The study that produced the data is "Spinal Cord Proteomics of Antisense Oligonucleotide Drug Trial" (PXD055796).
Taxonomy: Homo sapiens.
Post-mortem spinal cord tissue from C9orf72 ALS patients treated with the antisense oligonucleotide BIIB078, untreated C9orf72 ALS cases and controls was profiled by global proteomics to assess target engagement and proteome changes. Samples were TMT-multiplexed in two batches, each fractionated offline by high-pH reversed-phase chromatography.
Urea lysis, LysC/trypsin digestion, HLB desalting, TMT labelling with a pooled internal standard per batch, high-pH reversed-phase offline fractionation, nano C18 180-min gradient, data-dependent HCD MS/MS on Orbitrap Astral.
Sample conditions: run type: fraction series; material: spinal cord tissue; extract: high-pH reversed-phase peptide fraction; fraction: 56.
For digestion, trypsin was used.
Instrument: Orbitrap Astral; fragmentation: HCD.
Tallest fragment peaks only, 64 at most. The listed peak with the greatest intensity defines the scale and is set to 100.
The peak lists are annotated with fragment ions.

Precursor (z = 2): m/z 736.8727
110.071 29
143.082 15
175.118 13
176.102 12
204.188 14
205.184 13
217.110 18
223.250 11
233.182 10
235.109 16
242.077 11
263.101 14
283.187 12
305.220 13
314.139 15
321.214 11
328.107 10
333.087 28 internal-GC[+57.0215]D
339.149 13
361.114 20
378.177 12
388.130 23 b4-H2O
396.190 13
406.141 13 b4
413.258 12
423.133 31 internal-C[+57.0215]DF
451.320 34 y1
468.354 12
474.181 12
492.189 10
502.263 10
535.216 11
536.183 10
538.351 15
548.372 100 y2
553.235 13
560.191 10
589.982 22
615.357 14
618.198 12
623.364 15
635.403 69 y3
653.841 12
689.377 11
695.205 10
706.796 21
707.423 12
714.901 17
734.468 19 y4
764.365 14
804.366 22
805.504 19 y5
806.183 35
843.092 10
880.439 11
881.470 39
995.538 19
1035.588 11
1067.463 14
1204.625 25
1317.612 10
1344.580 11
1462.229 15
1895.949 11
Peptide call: STGC[+57.0215]DFAVSPK[+304.2071]
Certainty: 0.99
Next best: none
Modified residues: carbamidomethylation on C4 and a TMTpro tag on K11
Theoretical neutral mass: 1471.7302 Da
Cleavages seen: 6 of 10
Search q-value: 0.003
Neutral mass: 1471.731 Da